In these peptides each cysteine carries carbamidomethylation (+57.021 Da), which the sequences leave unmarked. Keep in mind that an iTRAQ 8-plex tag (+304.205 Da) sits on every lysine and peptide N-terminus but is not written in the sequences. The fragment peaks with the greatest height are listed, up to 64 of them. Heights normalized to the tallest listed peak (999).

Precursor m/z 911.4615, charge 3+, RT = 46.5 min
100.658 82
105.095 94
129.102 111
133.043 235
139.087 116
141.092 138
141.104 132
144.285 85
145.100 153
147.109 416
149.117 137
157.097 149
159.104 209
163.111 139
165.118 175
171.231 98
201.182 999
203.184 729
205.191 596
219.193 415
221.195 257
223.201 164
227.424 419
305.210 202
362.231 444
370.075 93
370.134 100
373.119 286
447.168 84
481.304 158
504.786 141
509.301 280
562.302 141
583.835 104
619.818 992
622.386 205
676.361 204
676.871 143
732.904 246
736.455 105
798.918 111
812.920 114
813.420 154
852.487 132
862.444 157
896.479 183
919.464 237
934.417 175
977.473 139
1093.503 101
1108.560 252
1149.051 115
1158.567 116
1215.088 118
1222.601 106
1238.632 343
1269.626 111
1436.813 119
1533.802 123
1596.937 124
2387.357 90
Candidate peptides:
* GFLTERDDILCPDCGKDI (confident)
Precursor mass error: -5.3 ppm; Share of listed intensity explained: 37%; Precursor neutral mass: 2731.363 Da
Peak identities:
100.658 82 unknown
105.095 94 unknown
129.102 111 unknown
133.043 235 C(cam) immonium
139.087 116 unknown
141.092 138 unknown
141.104 132 unknown
144.285 85 unknown
145.100 153 unknown
147.109 416 unknown
149.117 137 unknown
157.097 149 unknown
159.104 209 unknown
163.111 139 unknown
165.118 175 unknown
171.231 98 unknown
201.182 999 unknown
203.184 729 unknown
205.191 596 unknown
219.193 415 unknown
221.195 257 unknown
223.201 164 unknown
227.424 419 unknown
305.210 202 intact tag
362.231 444 b1
370.075 93 unknown
370.134 100 unknown
373.119 286 int. CPD
447.168 84 unknown
481.304 158 a2
504.786 141 b6 2+
509.301 280 b2
562.302 141 b7 2+
583.835 104 unknown
619.818 992 b8 2+
622.386 205 b3
676.361 204 b9 2+
676.871 143 unknown
732.904 246 b10 2+
736.455 105 y4
798.918 111 unknown
812.920 114 b11 2+
813.420 154 b11 2+ isotope
852.487 132 unknown
862.444 157 int. PDCGK
896.479 183 y5
919.464 237 unknown
934.417 175 unknown
977.473 139 unknown
1093.503 101 unknown
1108.560 252 y7
1149.051 115 unknown
1158.567 116 unknown
1215.088 118 unknown
1222.601 106 unknown
1238.632 343 b8
1269.626 111 unknown
1436.813 119 unknown
1533.802 123 unknown
1596.937 124 unknown
2387.357 90 unknown

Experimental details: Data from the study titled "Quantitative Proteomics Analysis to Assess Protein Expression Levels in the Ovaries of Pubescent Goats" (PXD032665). The sample material stems from Capra hircus. Experimental condition: strain: Anhui white goat; material: ovary; itraq mix: prepubertal and pubertal ovaries. Proteins were digested with trypsin. The mass spectrometer was Q Exactive HF.